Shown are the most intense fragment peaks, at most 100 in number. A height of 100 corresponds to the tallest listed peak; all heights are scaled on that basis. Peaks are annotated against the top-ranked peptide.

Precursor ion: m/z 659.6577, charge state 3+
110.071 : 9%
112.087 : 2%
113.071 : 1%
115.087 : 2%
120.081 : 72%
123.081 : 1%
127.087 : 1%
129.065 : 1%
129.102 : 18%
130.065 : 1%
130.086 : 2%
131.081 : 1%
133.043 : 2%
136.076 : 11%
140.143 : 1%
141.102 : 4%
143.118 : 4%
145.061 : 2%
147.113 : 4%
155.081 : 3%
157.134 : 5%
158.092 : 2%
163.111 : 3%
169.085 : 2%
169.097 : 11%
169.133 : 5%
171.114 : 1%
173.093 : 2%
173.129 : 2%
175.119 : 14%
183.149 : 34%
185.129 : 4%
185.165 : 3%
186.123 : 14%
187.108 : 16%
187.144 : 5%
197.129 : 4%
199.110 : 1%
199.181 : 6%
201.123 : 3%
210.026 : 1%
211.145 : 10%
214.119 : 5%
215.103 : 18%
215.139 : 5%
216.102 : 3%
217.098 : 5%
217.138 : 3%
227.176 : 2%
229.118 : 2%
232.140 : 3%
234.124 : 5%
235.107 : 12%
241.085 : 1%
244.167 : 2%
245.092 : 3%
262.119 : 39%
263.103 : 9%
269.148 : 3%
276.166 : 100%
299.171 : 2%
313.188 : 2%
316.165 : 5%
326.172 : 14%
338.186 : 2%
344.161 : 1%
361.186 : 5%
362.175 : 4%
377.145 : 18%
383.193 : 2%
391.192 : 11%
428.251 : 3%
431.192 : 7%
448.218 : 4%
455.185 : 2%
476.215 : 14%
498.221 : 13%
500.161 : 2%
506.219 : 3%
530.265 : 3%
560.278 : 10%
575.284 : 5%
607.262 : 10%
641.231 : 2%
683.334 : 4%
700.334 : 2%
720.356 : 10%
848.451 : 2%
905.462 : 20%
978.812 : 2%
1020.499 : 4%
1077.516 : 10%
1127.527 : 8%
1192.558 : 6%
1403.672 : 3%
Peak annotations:
y1: 175.119
y2: 276.166
y3: 391.192
y4: 506.219
y5: 607.262
y6: 720.356
y7: 848.451
y8: 905.462
y9: 1020.499
y10: 1077.516
y11: 1192.558
b2: 215.103
b3: 362.175
b4: 476.215
b5: 575.284
y1-NH3: 158.092
y10-H2O²⁺: 530.265
b3-H2O: 344.161
a2: 187.108
a4: 448.218
int VP-CO: 169.133
int PL-CO: 183.149
int GK: 186.123
int IT-CO: 187.144
int VP: 197.129
int LD-CO: 201.123
int PL: 211.145
int NV: 214.119
int IT: 215.139
int LD: 229.118
int FN-CO: 234.124
int DF-CO: 235.107
int FN: 262.119
int DF: 263.103
int PLD: 326.172
int FNV: 361.186
int DFN: 377.145
int PLDG: 383.193
int PLDGN(deam): 498.221
immonium R-NH3: 112.087
immonium F: 120.081
Potential peptides: {"VDFNVPLDGN(deam)GKITDDTR": 0.99}
PTMs: deamidation on N10
Calculated mass: 1975.9487 Da
Share of listed intensity explained: 74%
Bond coverage: 15 of 17
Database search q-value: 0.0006
Residues whose order the peaks leave open: V1-D2, P6-L7

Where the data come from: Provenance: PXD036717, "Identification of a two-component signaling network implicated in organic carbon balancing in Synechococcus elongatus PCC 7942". In terms of species, the sample is from Synechococcus elongatus PCC 7942 = FACHB-805. Conditions of this sample: strain: PCC 7942; material: cells; genotype: sucrose export strain (CscB-SPS); extract: streptavidin-enriched biotinylated proteins; comparison: RpaA-APEX2 bait versus parent strain without fusion. The peptides result from digestion with trypsin. Spectrometer: Q Exactive. These are deconvoluted peaks, so an ion of higher charge, the precursor included, can appear at its 1+ m/z.